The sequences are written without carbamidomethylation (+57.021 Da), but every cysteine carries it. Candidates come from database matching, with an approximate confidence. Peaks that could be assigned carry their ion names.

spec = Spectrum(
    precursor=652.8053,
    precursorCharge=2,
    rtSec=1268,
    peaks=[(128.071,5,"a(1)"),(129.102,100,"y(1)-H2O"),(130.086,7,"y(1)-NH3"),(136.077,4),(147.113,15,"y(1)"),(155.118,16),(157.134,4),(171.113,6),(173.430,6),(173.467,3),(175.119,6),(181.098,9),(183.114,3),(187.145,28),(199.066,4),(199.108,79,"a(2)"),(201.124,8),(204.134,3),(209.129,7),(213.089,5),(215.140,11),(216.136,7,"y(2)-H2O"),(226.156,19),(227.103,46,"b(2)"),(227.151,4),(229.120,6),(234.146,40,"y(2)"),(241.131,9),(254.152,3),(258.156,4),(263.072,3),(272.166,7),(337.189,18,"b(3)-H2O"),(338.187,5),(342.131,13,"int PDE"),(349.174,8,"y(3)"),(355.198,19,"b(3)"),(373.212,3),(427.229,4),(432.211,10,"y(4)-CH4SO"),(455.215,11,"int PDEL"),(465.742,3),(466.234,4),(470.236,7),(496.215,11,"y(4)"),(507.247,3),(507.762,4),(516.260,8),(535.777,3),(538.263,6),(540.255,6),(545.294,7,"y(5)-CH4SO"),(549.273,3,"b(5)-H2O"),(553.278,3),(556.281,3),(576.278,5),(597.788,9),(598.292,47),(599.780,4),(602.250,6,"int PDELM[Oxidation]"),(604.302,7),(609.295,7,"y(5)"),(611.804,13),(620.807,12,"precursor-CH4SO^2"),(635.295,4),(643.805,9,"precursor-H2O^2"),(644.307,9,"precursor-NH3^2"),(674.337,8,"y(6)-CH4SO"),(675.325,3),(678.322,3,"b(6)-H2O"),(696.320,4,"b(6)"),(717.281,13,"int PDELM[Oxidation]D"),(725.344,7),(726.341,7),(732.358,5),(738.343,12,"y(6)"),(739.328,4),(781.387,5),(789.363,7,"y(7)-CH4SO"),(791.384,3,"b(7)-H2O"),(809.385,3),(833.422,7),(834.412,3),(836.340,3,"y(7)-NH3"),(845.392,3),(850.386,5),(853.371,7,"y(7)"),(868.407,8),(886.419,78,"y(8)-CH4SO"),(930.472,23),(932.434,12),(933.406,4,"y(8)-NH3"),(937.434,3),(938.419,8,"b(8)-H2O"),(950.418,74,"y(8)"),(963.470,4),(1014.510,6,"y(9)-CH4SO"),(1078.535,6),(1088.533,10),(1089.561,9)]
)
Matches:
1) [Delta:H(2)C(2)]-EAKPDELM[Oxidation]DSK, 0.85
PTMs: an acetaldehyde adduct on the N-terminus and oxidation on M8 | Mass error: -0.4 ppm | Share of listed intensity explained: 59% | Bonds covered: 9 of 10 | Protein match: Vesicle-associated membrane protein-associated protein A (Vapa, Q9WV55) | Protein positions: 115-125 | Stretches of unproven order: E1-A2

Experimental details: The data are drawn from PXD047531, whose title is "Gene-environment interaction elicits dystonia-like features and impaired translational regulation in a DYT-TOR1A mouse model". The origin of the sample is Mus musculus. The study tests whether a peripheral nerve crush injury triggers dystonia-like movement in mice carrying the DYT-TOR1A knock-in mutation, compared with wild-type mice. Cortex, striatum and cerebellum from injured and naive animals were profiled by proteomics as part of a multi-omic analysis. Tissue lysed in RIPA buffer, acetone precipitated, reduced and alkylated, separated by SDS-PAGE, each lane cut into 15 slices and digested in-gel with trypsin; nanoLC-MS/MS on Orbitrap Fusion, 30 min C18 gradient, HCD, data-dependent label-free acquisition. Experimental condition: material: cerebral cortex; treatment: naive (no nerve injury); fraction: 5. Enzyme: trypsin. Instrument = Orbitrap Fusion; fragmentation = HCD.